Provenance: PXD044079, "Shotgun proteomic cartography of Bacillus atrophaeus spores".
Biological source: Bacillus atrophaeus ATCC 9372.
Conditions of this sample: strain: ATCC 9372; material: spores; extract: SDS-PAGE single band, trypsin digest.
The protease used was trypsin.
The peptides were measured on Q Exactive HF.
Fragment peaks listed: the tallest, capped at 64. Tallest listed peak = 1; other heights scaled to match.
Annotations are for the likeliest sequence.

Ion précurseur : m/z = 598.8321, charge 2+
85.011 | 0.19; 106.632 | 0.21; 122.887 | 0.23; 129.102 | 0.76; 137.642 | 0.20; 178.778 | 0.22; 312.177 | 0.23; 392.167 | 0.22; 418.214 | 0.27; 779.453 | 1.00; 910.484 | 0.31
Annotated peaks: 312.177 is y2; 779.453 is y6; 910.484 is y7; 418.214 is b4
Possible identities:
* ASKMPLKEHR, probability 90%
Chemical formula: C51H89N17O14S; Calculated mass: 1195.6496 Da; Backbone bonds with an ion: 3 of 9; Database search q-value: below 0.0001; Protein match: Malate dehydrogenase (BATR1942_12745, A0ABM5M063); Protein positions: 291-300; Measured neutral mass: 1195.650 Da; Order not fixed by the main ion series: A1-K3, P5-E8, H9-R10